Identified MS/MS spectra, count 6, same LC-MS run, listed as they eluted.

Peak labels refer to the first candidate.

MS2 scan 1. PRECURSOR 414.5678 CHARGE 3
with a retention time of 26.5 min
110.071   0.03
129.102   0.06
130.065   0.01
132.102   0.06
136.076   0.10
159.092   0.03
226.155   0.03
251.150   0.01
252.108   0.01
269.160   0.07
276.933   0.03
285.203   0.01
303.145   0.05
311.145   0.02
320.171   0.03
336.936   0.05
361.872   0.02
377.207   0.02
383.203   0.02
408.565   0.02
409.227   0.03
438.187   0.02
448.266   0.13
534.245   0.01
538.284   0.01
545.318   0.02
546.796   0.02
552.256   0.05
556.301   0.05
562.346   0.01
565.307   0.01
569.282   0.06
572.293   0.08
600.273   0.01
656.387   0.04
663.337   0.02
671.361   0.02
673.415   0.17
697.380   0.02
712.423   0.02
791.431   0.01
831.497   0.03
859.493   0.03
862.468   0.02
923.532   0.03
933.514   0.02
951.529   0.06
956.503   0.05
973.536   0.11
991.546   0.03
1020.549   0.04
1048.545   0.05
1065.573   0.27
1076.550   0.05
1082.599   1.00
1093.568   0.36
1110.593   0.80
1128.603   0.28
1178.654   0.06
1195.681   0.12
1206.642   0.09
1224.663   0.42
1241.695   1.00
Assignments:
1082.60 a8
1241.70 precursor
1110.59 b8
1093.57 b8-NH3
673.42 b5
448.27 b3
973.54 b7
136.08 imm Y
269.16 y2
569.28 y4
132.10 y1
552.26 y4-NH3
956.50 b7-NH3
303.15 b2-NH3
656.39 b5-NH3
320.17 b2
110.07 imm H
831.50 a6
859.49 b6
159.09 imm W
408.57 precursor-H2O+++
697.38 y5
545.32 b4
663.34 int PKWNH
383.20 y3
546.80 b8-H2O++
438.19 int WNH
251.15 y2-H2O
Matches: {"YRKPKWNHL": "99%"}
Modified residues: none
Explained intensity: 68%
Organism: Homo sapiens
Measured neutral mass: 1240.682 Da

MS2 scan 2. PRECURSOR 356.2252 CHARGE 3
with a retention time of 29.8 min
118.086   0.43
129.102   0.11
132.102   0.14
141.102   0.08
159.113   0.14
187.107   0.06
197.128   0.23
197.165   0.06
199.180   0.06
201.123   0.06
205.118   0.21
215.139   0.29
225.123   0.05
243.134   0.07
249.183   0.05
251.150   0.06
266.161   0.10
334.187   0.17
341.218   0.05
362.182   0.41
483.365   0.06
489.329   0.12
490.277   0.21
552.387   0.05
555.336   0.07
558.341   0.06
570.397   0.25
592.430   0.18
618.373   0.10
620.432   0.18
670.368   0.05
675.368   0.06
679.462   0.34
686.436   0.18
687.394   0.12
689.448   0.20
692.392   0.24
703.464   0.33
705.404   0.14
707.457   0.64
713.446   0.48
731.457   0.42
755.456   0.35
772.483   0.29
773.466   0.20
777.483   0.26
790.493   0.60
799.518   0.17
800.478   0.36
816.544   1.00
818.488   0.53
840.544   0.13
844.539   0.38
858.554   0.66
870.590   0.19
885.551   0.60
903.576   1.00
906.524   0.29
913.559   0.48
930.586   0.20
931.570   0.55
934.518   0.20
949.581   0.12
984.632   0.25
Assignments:
931.57 b8-H2O
118.09 y1
731.46 b6-H2O
362.18 b3-H2O
844.54 b7-H2O
215.14 a2
490.28 b4-H2O
205.12 y2
949.58 b8
618.37 b5-H2O
243.13 b2
187.11 y2-H2O
483.37 int KKLL
225.12 b2-H2O
Matches: {"ELHKKLLSV": "90%"}
Modified residues: none
Explained intensity: 21%
Organism: Homo sapiens
Measured neutral mass: 1065.654 Da

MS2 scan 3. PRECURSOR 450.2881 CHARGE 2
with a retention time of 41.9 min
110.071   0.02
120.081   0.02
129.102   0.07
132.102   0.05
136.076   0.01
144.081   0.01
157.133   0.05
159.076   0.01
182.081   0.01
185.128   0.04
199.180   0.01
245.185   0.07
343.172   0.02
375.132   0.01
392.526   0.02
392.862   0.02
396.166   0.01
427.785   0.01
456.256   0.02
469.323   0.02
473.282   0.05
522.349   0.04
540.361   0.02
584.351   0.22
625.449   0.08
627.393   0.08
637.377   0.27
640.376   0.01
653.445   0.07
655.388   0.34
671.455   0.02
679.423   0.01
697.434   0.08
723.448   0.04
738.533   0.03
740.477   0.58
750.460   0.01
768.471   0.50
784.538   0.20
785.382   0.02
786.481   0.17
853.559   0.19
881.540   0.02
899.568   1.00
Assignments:
899.57 precursor
740.48 a7
768.47 b7
655.39 b6
637.38 b6-H2O
584.35 b5
784.54 y7
627.39 a6
245.19 y2
132.10 y1
456.26 b4
469.32 int ARLK
343.17 b3
159.08 a2
750.46 b7-H2O
Matches: {"DARLKALI": "99%"}
Modified residues: none
Explained intensity: 74%
Organism: Homo sapiens
Measured neutral mass: 898.562 Da

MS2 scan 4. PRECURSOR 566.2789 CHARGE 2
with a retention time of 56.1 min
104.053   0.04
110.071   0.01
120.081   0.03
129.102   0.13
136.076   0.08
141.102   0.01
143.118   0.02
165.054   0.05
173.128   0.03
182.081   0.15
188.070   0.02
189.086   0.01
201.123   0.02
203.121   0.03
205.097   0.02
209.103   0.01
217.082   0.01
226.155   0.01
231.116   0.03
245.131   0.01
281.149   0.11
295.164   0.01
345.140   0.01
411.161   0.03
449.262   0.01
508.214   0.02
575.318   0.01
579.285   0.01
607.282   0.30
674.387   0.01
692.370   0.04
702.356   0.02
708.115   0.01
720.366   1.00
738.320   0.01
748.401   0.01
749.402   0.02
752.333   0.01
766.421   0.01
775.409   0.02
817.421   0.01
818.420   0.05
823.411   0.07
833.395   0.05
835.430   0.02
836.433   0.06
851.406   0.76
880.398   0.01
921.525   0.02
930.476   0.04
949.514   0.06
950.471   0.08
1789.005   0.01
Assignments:
720.37 b7
851.41 b8
607.28 b6
182.08 y1
281.15 y2
950.47 b9
136.08 imm Y
823.41 a8
833.40 b8-H2O
692.37 a7
104.05 imm M
203.12 int MV-CO
231.12 int MV
411.16 b4
702.36 b7-H2O
508.21 b5
579.29 a6
245.13 int LM
209.10 b2
110.07 imm H
Matches: {"HADSPVLMVY": "99%"}
Modified residues: none
Explained intensity: 78%
Organism: Homo sapiens
Measured neutral mass: 1130.543 Da

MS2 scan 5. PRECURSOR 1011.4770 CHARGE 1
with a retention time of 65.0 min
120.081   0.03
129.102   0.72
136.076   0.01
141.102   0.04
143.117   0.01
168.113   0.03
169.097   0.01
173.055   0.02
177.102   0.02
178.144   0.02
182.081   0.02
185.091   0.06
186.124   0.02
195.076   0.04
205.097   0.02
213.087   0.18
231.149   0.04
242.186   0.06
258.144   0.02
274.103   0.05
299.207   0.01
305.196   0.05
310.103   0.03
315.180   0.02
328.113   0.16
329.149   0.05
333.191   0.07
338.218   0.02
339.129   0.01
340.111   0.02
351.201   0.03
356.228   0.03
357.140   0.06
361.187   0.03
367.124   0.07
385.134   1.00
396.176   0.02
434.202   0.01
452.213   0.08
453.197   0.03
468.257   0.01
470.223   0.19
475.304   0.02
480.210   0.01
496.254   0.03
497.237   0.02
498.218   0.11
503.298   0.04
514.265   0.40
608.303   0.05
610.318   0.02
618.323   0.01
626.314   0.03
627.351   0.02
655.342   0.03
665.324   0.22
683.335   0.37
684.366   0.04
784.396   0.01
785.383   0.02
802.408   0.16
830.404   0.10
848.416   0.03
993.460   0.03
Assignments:
385.13 b4
514.27 y4
683.34 b7
665.32 b7-H2O
470.22 a5
213.09 b2
802.41 a8
328.11 b3
498.22 b5
830.40 b8
367.12 b4-H2O
333.19 int KGF
185.09 a2
357.14 a4
242.19 int LK
329.15 y2
608.30 b6-H2O
274.10 int TDG
684.37 y6
356.23 int GLKG
120.08 imm F
655.34 a7
626.31 b6
993.46 precursor-H2O
496.25 y4-H2O
173.06 int DG
186.12 int KG
182.08 y1
177.10 int GF-CO
497.24 y4-NH3
627.35 y5
610.32 y5-NH3
205.10 int GF
299.21 int GLK
480.21 b5-H2O
136.08 imm Y
Matches: {"(-17.03)-QTDGLKGFY": "99%"}
Modified residues: cyclisation to pyroglutamate on the N-terminus
Explained intensity: 72%
Organism: Homo sapiens
Measured neutral mass: 1010.470 Da

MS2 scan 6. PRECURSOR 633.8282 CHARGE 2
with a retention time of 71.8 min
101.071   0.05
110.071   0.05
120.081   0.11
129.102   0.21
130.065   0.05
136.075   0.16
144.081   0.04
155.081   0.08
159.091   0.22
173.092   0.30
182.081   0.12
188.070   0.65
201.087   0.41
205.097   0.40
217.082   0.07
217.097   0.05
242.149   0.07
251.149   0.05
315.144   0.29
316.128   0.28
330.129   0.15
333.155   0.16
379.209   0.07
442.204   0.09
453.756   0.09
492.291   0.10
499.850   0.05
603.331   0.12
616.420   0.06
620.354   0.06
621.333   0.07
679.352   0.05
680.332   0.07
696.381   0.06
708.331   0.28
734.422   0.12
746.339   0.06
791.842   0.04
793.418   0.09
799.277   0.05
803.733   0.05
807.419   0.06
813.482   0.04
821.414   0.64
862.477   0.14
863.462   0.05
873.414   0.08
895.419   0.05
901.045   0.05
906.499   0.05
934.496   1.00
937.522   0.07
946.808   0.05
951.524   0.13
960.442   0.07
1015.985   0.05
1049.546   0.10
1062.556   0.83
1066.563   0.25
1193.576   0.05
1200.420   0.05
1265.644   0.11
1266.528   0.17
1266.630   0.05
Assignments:
934.50 b8
1062.56 b9
821.41 b7
201.09 b2
205.10 y1
173.09 a2
315.14 y2-H2O
316.13 y2-NH3
708.33 b6
1066.56 y8
159.09 imm W
333.16 y2
330.13 b3
1049.55 y8-NH3
492.29 int LQHL
793.42 a7
379.21 int LQH
937.52 y7
242.15 int LQ
680.33 a6
696.38 y5
807.42 y6-NH3
101.07 imm Q
679.35 y5-NH3
906.50 a8
251.15 int HL
110.07 imm H
Matches: {"AEELQHLLQW": "99%"}
Modified residues: none
Explained intensity: 64%
Organism: Homo sapiens
Measured neutral mass: 1265.642 Da

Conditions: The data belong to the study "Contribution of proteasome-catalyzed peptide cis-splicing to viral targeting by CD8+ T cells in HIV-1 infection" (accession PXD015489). This sample is of Homo sapiens origin. The study asks whether proteasome-catalyzed peptide cis-splicing generates HLA class I-bound HIV-1 epitopes on infected cells. HLA-I peptides were immunoprecipitated from HIV-1-infected and uninfected human cell lines (C8166 T cells and CD4.221 single HLA allele transfectants) and sequenced de novo by LC-MS/MS to find spliced viral peptides. Conditions of this sample: strain: C8166; material: T cell line cells; treatment: uninfected; extract: HLA class I-bound peptides (W6/32 immunoprecipitation). Digestion protocol: none (no protease). Mass spectrometer: Orbitrap Fusion Lumos.